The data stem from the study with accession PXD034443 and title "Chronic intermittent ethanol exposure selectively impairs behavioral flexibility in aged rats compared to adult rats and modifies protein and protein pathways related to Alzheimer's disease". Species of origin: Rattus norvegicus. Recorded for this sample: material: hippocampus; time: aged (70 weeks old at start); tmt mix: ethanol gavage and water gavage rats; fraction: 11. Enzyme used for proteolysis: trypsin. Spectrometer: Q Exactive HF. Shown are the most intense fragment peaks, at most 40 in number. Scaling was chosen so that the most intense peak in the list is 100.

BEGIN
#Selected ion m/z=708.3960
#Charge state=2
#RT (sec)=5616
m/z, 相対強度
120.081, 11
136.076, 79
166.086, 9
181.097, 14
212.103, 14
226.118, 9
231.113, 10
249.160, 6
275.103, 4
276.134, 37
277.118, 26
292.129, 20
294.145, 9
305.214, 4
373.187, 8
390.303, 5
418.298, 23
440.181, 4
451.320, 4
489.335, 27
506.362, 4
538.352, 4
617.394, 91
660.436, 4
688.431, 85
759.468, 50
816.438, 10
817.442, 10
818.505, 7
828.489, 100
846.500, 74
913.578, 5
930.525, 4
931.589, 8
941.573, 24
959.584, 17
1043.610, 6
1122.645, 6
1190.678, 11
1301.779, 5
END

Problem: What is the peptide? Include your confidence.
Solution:
- [+304.2071]-LAQAASLYQF - 99%

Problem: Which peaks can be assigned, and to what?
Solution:
120.081	immonium F
136.076	immonium Y
166.086	y1
276.134	y2-H2O
277.118	y2-NH3
292.129	int. YQ
294.145	y2
305.214	whole tag
390.303	a1
418.298	b1
440.181	y3-NH3
489.335	b2
617.394	b3
660.436	a4
688.431	b4
759.468	b5
818.505	a6
828.489	b6-H2O
846.500	b6
931.589	a7
941.573	b7-H2O
959.584	b7
1122.645	b8